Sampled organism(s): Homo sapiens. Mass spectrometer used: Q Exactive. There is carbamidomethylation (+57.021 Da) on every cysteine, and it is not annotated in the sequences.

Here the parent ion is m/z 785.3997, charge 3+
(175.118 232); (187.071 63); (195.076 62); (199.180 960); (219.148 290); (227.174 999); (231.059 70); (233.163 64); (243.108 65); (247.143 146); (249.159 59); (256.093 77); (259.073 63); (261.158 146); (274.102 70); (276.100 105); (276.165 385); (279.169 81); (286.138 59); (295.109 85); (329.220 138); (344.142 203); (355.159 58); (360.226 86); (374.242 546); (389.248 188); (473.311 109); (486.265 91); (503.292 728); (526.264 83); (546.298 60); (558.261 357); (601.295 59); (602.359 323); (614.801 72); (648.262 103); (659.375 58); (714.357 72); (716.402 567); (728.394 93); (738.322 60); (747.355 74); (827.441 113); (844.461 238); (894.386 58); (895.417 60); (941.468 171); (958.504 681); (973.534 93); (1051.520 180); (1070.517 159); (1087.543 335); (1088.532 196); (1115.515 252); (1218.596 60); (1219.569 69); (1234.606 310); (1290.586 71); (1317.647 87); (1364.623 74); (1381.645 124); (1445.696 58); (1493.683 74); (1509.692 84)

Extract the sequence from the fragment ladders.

The 3+ precursor at m/z 785.3997 corresponds to a neutral mass of 2353.177 Da.

y ions, from the C-terminus, starting at water plus a proton (19.018):
y1 175.118: +156.100 = R
y2 276.165: +101.047 = T
y3 389.248: +113.083 = L/I
y4 503.292: +114.044 = N
y5 602.359: +99.067 = V
y6 716.402: +114.043 = N
y7 844.461: +128.059 = Q
y8 958.504: +114.043 = N
y9 1087.543: +129.039 = E
y10 1234.606: +147.063 = F
y11 1381.645: +147.039 = M(+15.99)
y12 1509.692: +128.047 = Q
MH+ - last y ion: 844.49 = unidentified residues

b series, reading in from the N-terminus, initial value a proton (1.007):
b2 227.174: +226.167 = tentatively L/I + L/I
b3 374.242: +147.068 = F
b4 473.311: +99.069 = V
b 659.375: +186.064 = a gap that may be W, or A + D, or E + G (this step gives no order)
b 973.534: +314.159 = a gap that may be K + W (this step gives no order)

Given the precursor mass, the b ion at 659.375 and the y ion at 1509.692 break bonds that are 186.12 apart: unidentified residues

These singly charged ions give only part of the sequence: <gap 226.167>FV<gap 186.064><gap 186.12>QM(ox)FENQNVNLTR. Read L as L or I.

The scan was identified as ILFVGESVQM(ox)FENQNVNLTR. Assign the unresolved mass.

- IL: calculated 226.168, observed 226.167
- GE: calculated 186.064, observed 186.064
- SV: calculated 186.100, observed 186.12
The whole peptide comes to 2353.174 Da, against 2353.177 measured.

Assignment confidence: almost certain
Fragment ions:
175.12 y1
276.17 y2
389.25 y3
503.29 y4
602.36 y5
716.40 y6
844.46 y7
958.50 y8
1087.54 y9
1234.61 y10
1381.65 y11
1509.69 y12
227.17 b2
374.24 b3
473.31 b4
659.38 b6
973.53 b9
486.27 y4-NH3
1070.52 y9-NH3
1317.65 y11-CH4SO
1364.62 y11-NH3
1445.70 y12-CH4SO
728.39 b7-H2O
1493.68 b13-NH3
199.18 a2
187.07 int GE
219.15 int FV-CO
233.16 int LF-CO
243.11 int NQ
247.14 int FV
256.09 int GES-H2O
261.16 int LF
274.10 int GES
276.10 int QM(ox)
286.14 int VGE
295.11 int M(ox)F
360.23 int LFV
1088.53 y9 iso1